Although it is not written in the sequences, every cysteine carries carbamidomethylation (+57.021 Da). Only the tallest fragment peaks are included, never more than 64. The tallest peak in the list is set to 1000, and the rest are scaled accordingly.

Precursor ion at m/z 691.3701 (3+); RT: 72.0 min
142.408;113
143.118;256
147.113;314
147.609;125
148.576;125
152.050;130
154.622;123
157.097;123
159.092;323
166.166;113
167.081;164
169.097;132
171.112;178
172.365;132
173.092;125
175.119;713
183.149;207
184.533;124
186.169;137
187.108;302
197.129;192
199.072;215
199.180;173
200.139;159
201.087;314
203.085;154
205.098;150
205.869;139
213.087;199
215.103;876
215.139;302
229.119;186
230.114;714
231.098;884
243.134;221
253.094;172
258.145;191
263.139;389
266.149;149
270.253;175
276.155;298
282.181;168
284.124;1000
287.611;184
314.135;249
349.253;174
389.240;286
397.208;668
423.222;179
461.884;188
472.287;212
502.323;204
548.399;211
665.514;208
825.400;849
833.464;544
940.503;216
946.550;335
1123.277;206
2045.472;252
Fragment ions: 147.11 [y1], 276.16 [y2], 389.24 [y3], 502.32 [y4], 833.46 [y7], 946.55 [y8], 169.10 [b2], 284.12 [b3], 397.21 [b4], 825.40 [b8], 258.15 [y2-H2O]
Top hit: PADLLDAEMAVLTTELLEK (firm, 99%)
Formula: C91H154N20O32S
Share of listed intensity explained: 29%
Cleavages seen: 10 of 18
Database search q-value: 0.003
From protein: Oxaloacetate decarboxylase subunit alpha (oadA, A0AAW4BAR8)
Protein's organism: Vibrio anguillarum
Precursor neutral mass: 2071.088 Da
Order taken from the database: P1-A2, L5-E8, M9-V11, T13-E15

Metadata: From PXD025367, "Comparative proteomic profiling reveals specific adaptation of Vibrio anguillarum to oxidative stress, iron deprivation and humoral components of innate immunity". The sample was taken from Vibrio anguillarum. Peptides were generated by digestion with trypsin. Recorded with HCD fragmentation (instrument: Q Exactive).